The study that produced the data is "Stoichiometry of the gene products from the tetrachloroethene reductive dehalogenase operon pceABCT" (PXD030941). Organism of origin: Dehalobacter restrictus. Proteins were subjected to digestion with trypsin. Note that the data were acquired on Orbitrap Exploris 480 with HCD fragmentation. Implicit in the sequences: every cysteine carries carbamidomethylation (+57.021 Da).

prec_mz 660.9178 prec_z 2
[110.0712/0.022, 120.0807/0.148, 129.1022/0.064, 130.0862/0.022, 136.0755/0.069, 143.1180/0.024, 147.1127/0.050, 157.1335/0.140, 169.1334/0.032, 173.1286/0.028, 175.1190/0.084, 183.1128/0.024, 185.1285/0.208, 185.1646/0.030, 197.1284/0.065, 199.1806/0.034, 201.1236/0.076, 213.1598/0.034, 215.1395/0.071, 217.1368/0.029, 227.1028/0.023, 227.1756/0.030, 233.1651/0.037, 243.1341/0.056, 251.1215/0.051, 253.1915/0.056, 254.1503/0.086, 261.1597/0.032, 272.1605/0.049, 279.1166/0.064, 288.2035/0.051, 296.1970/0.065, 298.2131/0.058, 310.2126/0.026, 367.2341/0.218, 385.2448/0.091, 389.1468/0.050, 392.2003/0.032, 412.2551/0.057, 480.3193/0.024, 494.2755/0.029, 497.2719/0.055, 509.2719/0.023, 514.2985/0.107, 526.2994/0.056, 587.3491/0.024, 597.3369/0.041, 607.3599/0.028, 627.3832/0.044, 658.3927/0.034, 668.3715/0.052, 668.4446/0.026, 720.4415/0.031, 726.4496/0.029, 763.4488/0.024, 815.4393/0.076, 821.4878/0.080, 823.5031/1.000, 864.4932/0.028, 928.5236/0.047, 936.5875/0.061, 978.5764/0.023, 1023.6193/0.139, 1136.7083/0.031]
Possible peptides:
1) ALLSLPVIPELR, 99%
Modified residues: none; Monoisotopic mass: 1319.8177 Da; Backbone bonds with an ion: 9 of 11; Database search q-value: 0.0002; Specificity: one end was not made by the enzyme
Explained peaks: a2 = 157.1335, int PV-CO = 169.1334, int LS-CO = 173.1286, y1 = 175.1190, int LS-H2O = 183.1128, b2 = 185.1285, int VI-CO = 185.1646, int PV = 197.1284, int LL-CO = 199.1806, int LS = 201.1236, int VI = 213.1598, int EL-CO = 215.1395, int PE = 227.1028, int LL = 227.1756, int EL = 243.1341, y2 = 288.2035, b3 = 298.2131, int LPV = 310.2126, b4-H2O = 367.2341, b4 = 385.2448, y7++ = 412.2551, b5-H2O = 480.3193, y4-NH3 = 497.2719, y4 = 514.2985, y5 = 627.3832, y6 = 726.4496, y7 = 823.5031, y8 = 936.5875, y9 = 1023.6193, y10 = 1136.7083